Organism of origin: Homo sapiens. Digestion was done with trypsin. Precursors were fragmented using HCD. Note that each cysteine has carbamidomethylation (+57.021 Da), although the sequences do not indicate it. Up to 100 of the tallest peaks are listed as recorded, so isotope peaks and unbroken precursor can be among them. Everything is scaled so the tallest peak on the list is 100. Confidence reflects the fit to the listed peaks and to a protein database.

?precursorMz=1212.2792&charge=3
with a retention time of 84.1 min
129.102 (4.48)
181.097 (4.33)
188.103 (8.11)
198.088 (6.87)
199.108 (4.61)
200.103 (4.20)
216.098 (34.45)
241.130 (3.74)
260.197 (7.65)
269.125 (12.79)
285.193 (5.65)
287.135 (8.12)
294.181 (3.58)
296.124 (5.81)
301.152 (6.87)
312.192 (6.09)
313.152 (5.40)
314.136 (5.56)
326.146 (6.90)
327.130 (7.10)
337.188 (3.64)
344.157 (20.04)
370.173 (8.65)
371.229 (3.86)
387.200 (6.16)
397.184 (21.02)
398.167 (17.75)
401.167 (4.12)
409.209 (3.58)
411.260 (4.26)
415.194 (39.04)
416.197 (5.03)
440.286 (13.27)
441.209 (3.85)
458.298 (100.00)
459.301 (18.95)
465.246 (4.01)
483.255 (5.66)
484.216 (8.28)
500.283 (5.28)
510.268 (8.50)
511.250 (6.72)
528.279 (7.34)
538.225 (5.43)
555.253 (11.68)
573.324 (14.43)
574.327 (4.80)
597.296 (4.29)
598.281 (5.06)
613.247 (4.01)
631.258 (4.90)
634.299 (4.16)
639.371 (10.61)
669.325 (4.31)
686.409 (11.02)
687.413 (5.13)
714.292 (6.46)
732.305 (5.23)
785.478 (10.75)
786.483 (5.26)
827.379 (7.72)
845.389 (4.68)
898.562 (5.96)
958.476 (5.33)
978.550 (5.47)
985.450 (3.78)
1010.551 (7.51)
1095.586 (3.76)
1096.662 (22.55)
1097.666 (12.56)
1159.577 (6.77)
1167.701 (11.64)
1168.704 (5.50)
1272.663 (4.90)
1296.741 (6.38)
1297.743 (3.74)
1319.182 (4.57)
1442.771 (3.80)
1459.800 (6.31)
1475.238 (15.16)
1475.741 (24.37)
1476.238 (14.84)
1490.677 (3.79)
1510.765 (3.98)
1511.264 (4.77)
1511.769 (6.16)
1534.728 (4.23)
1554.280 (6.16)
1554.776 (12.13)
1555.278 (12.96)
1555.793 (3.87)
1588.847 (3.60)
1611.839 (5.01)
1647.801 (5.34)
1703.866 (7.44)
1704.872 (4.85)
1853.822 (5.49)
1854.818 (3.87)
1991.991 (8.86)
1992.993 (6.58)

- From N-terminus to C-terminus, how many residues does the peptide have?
  It contains 34 residues.

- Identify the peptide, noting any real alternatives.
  {"NTAGAISAPSESTETIICKDEYEAPTIVLDPTIK": 0.99}

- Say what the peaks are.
  y1-H2O: 129.102
int PT-H2O: 181.097
a2: 188.103
b2-H2O: 198.088
int PT: 199.108
int AGA: 200.103
b2: 216.098
y2: 260.197
b3-H2O: 269.125
b3: 287.135
int PTI-H2O: 294.181
int PSE-H2O: 296.124
int TAGA: 301.152
int PTI: 312.192
int PSE: 314.136
b4-H2O: 326.146
b4-NH3: 327.130
b4: 344.157
a5: 387.200
b5-H2O: 397.184
b5-NH3: 398.167
int PSES: 401.167
int PTIV: 411.260
b5: 415.194
b5 13C: 416.197
y4-H2O: 440.286
y4: 458.298
y4 13C: 459.301
a6: 500.283
b6-H2O: 510.268
b6-NH3: 511.250
b6: 528.279
y5: 573.324
y5 13C: 574.327
b7-H2O: 597.296
b7-NH3: 598.281
int PSESTE: 631.258
int PTIVLD: 639.371
b8-NH3: 669.325
y6: 686.409
y6 13C: 687.413
y7: 785.478
y7 13C: 786.483
y8: 898.562
y10: 1096.662
y10 13C: 1097.666
y11: 1167.701
y11 13C: 1168.704
y12: 1296.741
y12 13C: 1297.743
y13-NH3: 1442.771
y13: 1459.800
y26²⁺: 1475.238
y26²⁺ 13C: 1475.741
y26²⁺ 13C2: 1476.238
y27²⁺: 1510.765
y27²⁺ 13C: 1511.264
y27²⁺ 13C2: 1511.769
y28²⁺: 1554.280
y28²⁺ 13C: 1554.776
y28²⁺ 13C2: 1555.278
y28²⁺ 13C3: 1555.793
y14: 1588.847
y15: 1703.866
y15 13C: 1704.872
y17: 1991.991
y17 13C: 1992.993

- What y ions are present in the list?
  y2, y4, y5, y6, y7, y8, y10, y11, y12, y13, y14, y15, y17, y26, y27 and y28.

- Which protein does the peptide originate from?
  Titin (TTN, Q8WZ42), residues 21279 to 21312.